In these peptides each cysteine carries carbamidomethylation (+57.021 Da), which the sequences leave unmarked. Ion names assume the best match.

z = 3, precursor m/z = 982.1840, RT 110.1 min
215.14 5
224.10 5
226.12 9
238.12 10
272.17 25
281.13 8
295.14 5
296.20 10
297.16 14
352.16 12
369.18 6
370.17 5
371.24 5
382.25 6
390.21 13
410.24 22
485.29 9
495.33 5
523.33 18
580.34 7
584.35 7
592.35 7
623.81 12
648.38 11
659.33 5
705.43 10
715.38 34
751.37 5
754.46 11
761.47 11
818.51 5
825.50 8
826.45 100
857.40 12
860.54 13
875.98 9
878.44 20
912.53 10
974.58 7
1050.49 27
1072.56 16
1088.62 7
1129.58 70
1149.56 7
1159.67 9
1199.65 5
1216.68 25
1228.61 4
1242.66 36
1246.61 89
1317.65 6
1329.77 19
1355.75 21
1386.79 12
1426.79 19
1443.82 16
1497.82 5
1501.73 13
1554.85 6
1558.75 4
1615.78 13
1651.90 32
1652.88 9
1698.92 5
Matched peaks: 390.21 is y(3)+; 715.38 is y(6)+; 878.44 is y(7)+; 1050.49 is y(9)+; 1149.56 is y(10)+; 1246.61 is y(11)+; 623.81 is y(11)++; 1317.65 is y(12)+; 659.33 is y(12)++; 1501.73 is y(14)+; 751.37 is y(14)++; 1558.75 is y(15)+; 1615.78 is y(16)+; 648.38 is b(7)+; 761.47 is b(8)+; 860.54 is b(9)+; 974.58 is b(10)+; 1088.62 is b(11)+; 1159.67 is b(12)+; 1216.68 is b(13)+; 1329.77 is b(14)+; 1386.79 is b(15)+; 1443.82 is b(16)+; 1698.92 is b(19)+; 1199.65 is b(13)-NH3+; 1426.79 is b(16)-NH3+; 369.18 is int PVGD
Candidate: GLGGLHLLVNNAGIGGPSAPVGDYPLDGWK
Chance of being right: 99%
Modified residues: none
Calculated monoisotopic mass: 2943.5243 Da
Bonds covered: 17 of 29
Residues the ladder does not order: G1-L7, P17-S18, G22-D23, P25-D27, G28-K30
Probably mixed in: LTVPGAALLGCSAGLVNVPR [z=2] - 215.14 is b(2)+; 272.17 is y(2)+; 371.24 is y(3)+; 485.29 is y(4)+; 584.35 is y(5)+; 754.46 is y(7)+; 825.50 is y(8)+; 1072.56 is y(10)+; 1129.58 is y(11)+; 1242.66 is y(12)+; 1355.75 is y(13)+; 1497.82 is y(15)+; 1554.85 is y(16)+; 1651.90 is y(17)+

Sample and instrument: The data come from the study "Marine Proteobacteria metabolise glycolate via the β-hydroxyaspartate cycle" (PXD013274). Species of origin: Paracoccus denitrificans PD1222. The study asks how marine Proteobacteria assimilate glyoxylate derived from glycolate, and proposes the β-hydroxyaspartate cycle. The proteome of Paracoccus denitrificans grown on glycolate was compared with growth on succinate, with four replicate cultures per carbon source. Sample conditions: strain: PD1222; material: cells; time: mid-exponential phase; extract: SDS lysate, tryptic peptides (SP3). For digestion, trypsin was used. The measurements were made on Q Exactive.